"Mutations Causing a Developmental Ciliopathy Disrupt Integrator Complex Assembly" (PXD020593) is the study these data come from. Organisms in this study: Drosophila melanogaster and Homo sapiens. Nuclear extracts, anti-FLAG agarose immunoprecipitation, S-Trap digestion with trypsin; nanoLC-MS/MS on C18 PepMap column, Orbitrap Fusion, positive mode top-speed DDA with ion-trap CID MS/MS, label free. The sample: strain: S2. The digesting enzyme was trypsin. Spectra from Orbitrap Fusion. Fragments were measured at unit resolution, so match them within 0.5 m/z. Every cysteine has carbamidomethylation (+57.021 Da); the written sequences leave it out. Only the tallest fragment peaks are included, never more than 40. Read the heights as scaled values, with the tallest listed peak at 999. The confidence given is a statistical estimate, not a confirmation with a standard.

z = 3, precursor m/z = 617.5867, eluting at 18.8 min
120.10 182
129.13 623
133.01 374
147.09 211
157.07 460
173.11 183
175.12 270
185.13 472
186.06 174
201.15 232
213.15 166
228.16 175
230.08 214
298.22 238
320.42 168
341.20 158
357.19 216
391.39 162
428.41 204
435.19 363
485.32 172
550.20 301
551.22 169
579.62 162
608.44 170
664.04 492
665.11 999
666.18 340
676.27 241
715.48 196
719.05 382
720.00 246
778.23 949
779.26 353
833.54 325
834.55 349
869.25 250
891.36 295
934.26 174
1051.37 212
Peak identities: 175.12 y1 +R; 435.19 y3 +ME; 550.20 y4 +D; 665.11 y5 +D; 891.36 y7 +LI; 1051.37 y8 +C; 157.07 y1-H2O; 778.23 y6 or y12^2+; 666.18 y5 isotope
Assignment: GHTDQTCCLIDDMER (confidence 0.99)
Modified residues: only the fixed ones; Precursor error: -0.6 ppm; Explained intensity: 35%; Cleavages seen: 6 of 14; Species: Drosophila melanogaster; Stretches of unproven order: G1-C7, M13-E14